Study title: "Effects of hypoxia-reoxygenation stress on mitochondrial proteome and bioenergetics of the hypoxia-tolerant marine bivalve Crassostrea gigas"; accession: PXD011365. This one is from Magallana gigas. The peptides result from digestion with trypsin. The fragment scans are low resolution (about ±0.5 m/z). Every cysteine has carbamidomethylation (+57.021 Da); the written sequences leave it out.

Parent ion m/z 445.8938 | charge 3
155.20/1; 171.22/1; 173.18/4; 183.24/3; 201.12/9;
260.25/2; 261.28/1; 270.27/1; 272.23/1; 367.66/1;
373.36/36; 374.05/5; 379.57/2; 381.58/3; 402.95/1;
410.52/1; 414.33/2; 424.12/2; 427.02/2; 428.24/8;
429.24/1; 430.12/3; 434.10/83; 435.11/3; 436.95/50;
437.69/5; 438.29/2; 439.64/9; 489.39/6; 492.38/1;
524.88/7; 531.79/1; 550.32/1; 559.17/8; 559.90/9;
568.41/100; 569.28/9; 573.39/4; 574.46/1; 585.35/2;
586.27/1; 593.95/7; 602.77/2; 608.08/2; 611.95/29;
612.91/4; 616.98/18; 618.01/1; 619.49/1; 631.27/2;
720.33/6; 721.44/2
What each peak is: y7^2 439.64, y8^2 +V 489.39, y9^2 +A 524.88, y10^2 +S 568.41, y11^2 +S 611.95, b2 +LS 201.12, y5-NH3 573.39, b2-H2O 183.24, a2 173.18, b7^2 or y10-H2O^3 373.36, y5-NH3+i 574.46
Ranking: {"LSSAVCQATDRK": "99%"}
PTMs: only the fixed ones
Chemical formula: C53H94N18O20S
Theoretical neutral mass: 1334.6612 Da
Mass error: -1.3 ppm
Matched intensity: 44%
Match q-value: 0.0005
Neutral mass: 1334.660 Da
Order taken from the database: C6-K12